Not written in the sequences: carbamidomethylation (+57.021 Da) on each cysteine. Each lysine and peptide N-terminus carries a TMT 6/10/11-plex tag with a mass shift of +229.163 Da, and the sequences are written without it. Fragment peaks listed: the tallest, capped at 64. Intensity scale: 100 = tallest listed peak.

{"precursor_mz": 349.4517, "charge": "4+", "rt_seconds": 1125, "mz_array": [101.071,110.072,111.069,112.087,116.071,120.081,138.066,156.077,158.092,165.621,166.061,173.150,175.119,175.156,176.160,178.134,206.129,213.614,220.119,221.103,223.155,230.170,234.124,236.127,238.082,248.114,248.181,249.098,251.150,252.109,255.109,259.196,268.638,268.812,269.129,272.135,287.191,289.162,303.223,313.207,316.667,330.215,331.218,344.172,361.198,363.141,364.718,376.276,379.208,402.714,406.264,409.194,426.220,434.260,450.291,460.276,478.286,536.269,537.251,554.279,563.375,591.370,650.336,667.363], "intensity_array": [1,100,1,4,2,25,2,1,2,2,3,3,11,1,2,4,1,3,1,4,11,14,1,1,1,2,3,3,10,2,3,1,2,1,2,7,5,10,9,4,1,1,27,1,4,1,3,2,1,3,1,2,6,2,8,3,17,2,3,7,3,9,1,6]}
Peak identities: 101.071 imm. Q, 110.072 imm. H, 112.087 imm. R-NH3, 120.081 imm. F, 158.092 y1-NH3, 175.119 y1, 213.614 y3²⁺, 223.155 int IH-CO, 230.170 whole tag, 251.150 int IH, 252.109 int HN, 268.812 y6³⁺, 269.129 y4-NH3²⁺, 272.135 y2-NH3, 289.162 y2, 303.223 a1, 331.218 b1, 364.718 b4²⁺, 379.208 int HLQ, 402.714 y6²⁺, 409.194 y3-NH3, 426.220 y3, 450.291 a2, 460.276 b2-H2O, 478.286 b2, 536.269 y4-H2O, 537.251 y4-NH3, 554.279 y4, 563.375 a3, 591.370 b3, 650.336 y5-NH3, 667.363 y5
Leading candidate: TFIHLQHNR
Estimated probability: 0.99
Alternatives: nothing close
Mods: only the fixed ones | Calculated monoisotopic mass: 1393.7782 Da | Precursor mass error: -0.3 ppm | Taxon: Homo sapiens | Measured neutral mass: 1393.778 Da | Termini: one end was not made by the enzyme

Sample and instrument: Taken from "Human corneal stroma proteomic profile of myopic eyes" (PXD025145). In terms of species, the sample is from Homo sapiens. The sample: run type: fraction series; material: corneal stroma tissue (surgical lenticule); clinical group: myopia; tmt channels: low myopia (3 pools) and high myopia (3 pools); fraction: fraction 14. Proteolysis was carried out with trypsin. Acquired on Q Exactive with HCD.